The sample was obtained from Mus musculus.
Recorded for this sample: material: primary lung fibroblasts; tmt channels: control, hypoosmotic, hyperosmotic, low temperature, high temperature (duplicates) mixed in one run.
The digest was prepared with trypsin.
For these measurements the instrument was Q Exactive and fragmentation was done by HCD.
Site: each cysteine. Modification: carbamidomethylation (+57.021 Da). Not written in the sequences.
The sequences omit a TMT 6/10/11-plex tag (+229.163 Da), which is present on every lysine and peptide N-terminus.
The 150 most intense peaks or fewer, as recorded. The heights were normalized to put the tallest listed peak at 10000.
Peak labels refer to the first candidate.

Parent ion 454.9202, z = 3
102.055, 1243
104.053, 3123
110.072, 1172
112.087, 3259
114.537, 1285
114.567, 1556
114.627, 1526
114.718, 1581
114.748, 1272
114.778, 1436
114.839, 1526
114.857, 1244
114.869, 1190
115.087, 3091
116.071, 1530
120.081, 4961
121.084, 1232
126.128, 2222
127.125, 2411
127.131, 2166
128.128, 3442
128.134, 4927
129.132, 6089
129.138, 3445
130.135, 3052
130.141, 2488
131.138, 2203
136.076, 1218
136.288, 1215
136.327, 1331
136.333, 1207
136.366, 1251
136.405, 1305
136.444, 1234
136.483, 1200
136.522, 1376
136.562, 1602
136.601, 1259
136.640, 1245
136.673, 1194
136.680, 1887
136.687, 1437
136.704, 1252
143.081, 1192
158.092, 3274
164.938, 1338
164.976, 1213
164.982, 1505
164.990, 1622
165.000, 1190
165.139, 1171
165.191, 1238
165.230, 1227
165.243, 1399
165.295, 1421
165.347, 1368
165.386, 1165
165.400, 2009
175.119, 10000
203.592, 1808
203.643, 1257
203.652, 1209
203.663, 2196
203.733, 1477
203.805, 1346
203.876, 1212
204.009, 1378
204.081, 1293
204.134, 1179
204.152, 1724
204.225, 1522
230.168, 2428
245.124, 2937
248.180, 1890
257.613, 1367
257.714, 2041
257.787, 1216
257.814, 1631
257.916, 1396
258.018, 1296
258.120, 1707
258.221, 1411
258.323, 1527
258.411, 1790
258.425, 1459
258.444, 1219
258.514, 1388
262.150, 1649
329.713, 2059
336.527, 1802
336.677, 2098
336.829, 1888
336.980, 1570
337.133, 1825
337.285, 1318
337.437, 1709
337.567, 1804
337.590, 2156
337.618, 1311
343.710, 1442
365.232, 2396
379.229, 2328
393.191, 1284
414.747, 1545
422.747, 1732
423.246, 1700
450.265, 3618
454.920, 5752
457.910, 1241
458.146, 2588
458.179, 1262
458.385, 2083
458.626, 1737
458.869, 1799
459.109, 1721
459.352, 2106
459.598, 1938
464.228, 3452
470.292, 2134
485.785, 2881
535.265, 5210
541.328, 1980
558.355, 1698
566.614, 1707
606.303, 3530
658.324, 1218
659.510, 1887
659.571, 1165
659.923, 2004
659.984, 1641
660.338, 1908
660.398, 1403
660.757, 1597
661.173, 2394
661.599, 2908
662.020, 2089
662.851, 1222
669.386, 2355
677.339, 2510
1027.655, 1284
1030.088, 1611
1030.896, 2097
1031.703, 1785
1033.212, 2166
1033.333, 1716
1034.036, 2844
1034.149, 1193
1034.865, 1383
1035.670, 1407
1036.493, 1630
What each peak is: M immonium 104.05 | R-NH3 immonium 112.09 | reporter ion 126.13 | reporter ion 127.13 | reporter ion 127.13 | reporter ion 128.13 | reporter ion 128.13 | reporter ion 129.13 | reporter ion 129.14 | reporter ion 130.14 | reporter ion 130.14 | reporter ion 131.14 | y1-NH3+ 158.09 | y1+ 175.12 | whole tag 230.17 | y2-NH3+ 245.12 | y2+ 262.15 | b4++ 343.71 | b5++ 379.23 | y3+ 393.19 | b6++ 414.75 | b7++ 450.27 | prec+++ 454.92 | y4+ 464.23 | b2-NH3+ 470.29 | b8++ 485.79 | y5+ 535.27 | b3-NH3+ 541.33 | b3+ 558.36 | y6+ 606.30 | b4-NH3+ 669.39 | y7+ 677.34
Peptide call: RTAQAAAAMSR, probability 0.99
PTMs: only the fixed ones
Calculated monoisotopic mass: 1361.7401 Da
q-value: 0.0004
From protein: Galactokinase (Galk1, Q9R0N0)
Position in protein: 287-297
Stretches of unproven order: R1-A3